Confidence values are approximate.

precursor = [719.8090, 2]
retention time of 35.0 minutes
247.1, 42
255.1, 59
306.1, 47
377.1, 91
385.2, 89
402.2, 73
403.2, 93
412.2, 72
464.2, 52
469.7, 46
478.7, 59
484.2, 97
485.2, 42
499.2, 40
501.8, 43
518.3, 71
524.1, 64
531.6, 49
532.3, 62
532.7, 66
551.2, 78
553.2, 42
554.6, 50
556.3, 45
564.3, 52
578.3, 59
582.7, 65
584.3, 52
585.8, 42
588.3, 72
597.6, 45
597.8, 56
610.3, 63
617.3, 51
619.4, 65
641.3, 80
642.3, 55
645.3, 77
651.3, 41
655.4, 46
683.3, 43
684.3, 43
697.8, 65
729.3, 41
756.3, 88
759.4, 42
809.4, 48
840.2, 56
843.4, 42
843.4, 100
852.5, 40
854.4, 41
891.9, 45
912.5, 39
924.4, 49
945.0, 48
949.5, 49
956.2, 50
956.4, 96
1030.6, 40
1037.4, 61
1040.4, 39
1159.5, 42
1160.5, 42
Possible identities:
* GQESPEQSLAMDF [0.90]
PTMs: none
Calculated monoisotopic mass: 1437.6082 Da
Explained intensity: 18%
Bonds covered: 6 of 12
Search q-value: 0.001
Source protein: Microtubule-associated protein 1B (MAP1B, P46821)
Observed mass: 1437.603 Da
Order taken from the database: G1-S4, E6-Q7, M11-F13
Fragment annotation: b8 (843.4) | b9 (956.4) | b4-NH3 (385.2) | b7 (756.3) | b4 (402.2) | y3 (412.2) | y9 (1037.4) | y6 (683.3) | b5 (499.2)

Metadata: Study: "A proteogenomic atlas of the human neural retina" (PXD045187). Organism(s): Homo sapiens. Proteogenomic atlas of the healthy human neural retina, combining long-read RNA sequencing, whole-genome sequencing and shotgun proteomics to find novel transcript and protein isoforms. Neural retina from three donors without visual impairment was digested with several proteases to maximise coverage and searched against a custom database of predicted novel open reading frames. The peptides result from digestion with chymotrypsin. Instrument = timsTOF Pro 2. Fragment masses are of low resolution, good to about 0.5 m/z.